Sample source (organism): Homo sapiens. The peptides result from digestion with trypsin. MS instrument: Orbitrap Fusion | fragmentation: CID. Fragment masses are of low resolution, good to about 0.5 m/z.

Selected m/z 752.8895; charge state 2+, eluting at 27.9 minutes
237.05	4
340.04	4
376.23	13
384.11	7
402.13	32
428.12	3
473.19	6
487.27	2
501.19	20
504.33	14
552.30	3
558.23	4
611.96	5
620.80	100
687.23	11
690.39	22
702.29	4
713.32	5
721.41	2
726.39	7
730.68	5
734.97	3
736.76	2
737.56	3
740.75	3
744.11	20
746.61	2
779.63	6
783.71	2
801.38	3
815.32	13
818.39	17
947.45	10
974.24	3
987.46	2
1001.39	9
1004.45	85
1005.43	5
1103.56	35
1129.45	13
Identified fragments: 237.05 (a_2), 376.23 (y_1), 384.11 (b_3-H2O), 402.13 (b_3), 473.19 (a_4), 487.27 (y_2-NH3), 501.19 (b_4), 504.33 (y_2), 552.30 (y_7++), 558.23 (b_5), 620.80 (y_8++), 687.23 (b_6), 690.39 (y_3), 702.29 (y_9++), 744.11 (precursor-H2O++), 801.38 (y_4-NH3), 815.32 (b_7), 818.39 (y_4), 947.45 (y_5), 987.46 (y_6-NH3), 1001.39 (b_8), 1004.45 (y_6), 1005.43 (y_6 13C), 1103.56 (y_7), 1129.45 (b_9)
Plausible peptides: {"TYHVGEQWQK[TMT6plex]": "high, 99%"}
PTMs: a TMT 6/10/11-plex tag on K10 | Chemical formula: C66[13C]4H102N17[15N]O19 | Theoretical neutral mass: 1503.7673 Da | Mass error: -1.9 ppm | Bonds covered: 9 of 9 | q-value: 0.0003 | Protein's organism: Homo sapiens | Measured neutral mass: 1503.764 Da | Residues whose order the peaks leave open: none